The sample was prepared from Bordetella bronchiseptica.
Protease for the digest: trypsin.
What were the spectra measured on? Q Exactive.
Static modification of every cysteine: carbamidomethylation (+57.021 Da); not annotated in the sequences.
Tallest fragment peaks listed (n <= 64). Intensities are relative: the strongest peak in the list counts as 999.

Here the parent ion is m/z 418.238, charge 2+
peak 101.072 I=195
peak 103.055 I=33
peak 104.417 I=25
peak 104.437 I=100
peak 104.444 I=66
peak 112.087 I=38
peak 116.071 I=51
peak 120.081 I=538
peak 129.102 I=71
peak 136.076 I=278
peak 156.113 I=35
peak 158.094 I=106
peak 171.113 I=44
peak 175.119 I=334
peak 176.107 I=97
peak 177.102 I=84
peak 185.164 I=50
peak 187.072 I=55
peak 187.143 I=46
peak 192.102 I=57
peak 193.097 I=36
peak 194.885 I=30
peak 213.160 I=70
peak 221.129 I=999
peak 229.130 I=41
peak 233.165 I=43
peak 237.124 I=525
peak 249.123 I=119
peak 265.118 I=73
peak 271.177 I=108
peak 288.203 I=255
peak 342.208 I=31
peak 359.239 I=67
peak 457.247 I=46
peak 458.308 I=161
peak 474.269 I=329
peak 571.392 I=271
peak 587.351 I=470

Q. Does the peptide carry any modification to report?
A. No, nothing to report.

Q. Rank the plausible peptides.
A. TFIGELR
Probability: 95%
Other possibilities: none

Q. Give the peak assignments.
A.
| m/z | ion |
|---|---|
| 221.129 | a2+ |
| 120.081 | imm. F |
| 587.351 | y5+ |
| 175.119 | y1+ |
| 474.269 | y4+ |
| 288.203 | y2+ |
| 249.123 | b2+ |
| 271.177 | y2-NH3+ |
| 158.094 | y1-NH3+ |
| 187.072 | int(GE) |
| 171.113 | int(IG) |
| 112.087 | imm. R-NH3 |

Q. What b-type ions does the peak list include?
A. b2.

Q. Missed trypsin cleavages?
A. Count: 0.